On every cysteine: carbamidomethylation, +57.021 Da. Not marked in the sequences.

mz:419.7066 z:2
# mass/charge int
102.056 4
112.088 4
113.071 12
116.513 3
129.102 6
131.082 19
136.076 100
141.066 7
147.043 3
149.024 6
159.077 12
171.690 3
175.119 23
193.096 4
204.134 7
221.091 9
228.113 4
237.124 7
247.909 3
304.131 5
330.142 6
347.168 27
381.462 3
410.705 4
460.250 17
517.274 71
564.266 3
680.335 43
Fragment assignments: {"175.12": "y1", "347.17": "y3", "460.25": "y4", "517.27": "y5", "680.34": "y6", "159.08": "b2", "330.14": "y3-NH3", "141.07": "b2-H2O", "304.13": "b3-H2O", "131.08": "a2", "410.71": "precursor-H2O++", "193.10": "internal-YG-CO", "221.09": "internal-YG", "112.09": "immonium R-NH3", "136.08": "immonium Y"}
Candidate: GTYGLGDR
P(correct): 0.99
Mods: none; Chemical formula: C35H55N11O13; Monoisotopic mass: 837.3981 Da; Error: +0.7 ppm; Explained intensity: 84%; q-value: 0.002; Measured neutral mass: 837.399 Da; Peptide ends: one end was not made by the enzyme

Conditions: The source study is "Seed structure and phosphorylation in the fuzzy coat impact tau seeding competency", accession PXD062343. Biological source: Homo sapiens. Conditions of this sample: treatment: GSK3 beta kinase. enzyme=trypsin. Instrument: Orbitrap Exploris 480; fragmentation: HCD.